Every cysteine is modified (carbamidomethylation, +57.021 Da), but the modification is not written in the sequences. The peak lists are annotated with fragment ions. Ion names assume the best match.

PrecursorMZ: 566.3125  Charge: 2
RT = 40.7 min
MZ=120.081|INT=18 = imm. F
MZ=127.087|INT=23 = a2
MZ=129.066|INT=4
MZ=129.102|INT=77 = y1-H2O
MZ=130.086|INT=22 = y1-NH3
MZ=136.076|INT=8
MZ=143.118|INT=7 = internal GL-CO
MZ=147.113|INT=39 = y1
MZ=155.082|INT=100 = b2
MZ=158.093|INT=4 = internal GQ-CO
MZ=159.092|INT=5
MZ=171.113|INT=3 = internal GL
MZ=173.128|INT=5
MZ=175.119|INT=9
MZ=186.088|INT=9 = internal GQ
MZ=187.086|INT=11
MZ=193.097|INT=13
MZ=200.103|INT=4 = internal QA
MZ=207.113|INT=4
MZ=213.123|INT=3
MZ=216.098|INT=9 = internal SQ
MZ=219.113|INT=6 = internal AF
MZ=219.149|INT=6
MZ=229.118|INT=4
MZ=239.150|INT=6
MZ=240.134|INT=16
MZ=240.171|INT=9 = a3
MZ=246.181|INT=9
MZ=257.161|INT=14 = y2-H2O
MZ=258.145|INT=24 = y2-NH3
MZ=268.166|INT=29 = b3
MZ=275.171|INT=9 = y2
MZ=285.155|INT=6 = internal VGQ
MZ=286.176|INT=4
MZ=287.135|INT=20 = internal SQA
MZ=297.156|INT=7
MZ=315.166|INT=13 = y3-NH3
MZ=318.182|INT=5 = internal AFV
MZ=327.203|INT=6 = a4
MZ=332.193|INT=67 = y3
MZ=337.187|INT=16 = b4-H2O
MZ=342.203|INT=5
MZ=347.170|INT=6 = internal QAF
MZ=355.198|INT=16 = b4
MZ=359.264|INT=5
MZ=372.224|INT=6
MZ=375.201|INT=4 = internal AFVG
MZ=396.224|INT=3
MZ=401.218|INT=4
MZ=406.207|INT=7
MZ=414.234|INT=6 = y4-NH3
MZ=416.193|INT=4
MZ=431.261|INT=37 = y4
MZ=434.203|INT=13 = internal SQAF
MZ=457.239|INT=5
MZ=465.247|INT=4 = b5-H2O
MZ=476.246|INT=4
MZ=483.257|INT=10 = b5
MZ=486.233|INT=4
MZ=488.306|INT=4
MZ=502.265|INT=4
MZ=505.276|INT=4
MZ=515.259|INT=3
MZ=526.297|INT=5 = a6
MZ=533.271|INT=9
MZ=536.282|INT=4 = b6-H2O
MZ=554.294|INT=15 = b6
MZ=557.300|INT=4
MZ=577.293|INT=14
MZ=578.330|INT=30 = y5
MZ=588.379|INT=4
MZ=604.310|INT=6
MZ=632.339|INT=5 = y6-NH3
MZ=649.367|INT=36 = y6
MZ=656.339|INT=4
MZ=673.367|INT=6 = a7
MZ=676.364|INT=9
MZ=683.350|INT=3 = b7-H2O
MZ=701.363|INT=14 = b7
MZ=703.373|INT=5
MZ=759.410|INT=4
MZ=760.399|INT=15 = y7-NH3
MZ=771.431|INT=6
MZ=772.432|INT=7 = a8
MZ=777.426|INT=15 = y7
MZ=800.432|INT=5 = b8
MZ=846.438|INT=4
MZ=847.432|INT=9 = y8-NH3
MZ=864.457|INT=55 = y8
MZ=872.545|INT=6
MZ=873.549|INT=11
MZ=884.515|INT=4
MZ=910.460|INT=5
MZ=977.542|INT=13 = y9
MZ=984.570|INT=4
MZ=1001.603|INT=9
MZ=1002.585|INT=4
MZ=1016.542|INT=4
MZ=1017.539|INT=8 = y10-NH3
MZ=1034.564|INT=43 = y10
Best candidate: PGLSQAFVGQK - almost certain
Mods: none; Molecular formula: C51H82N14O15; Error: +1.8 ppm; Share of listed intensity explained: 76%; Bonds covered: 10 of 10; Protein match: Filamin-C (FLNC, Q14315); Taxon: Homo sapiens; Neutral mass: 1130.610 Da

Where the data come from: Organism of origin: Homo sapiens. Ion dissociation was performed by HCD.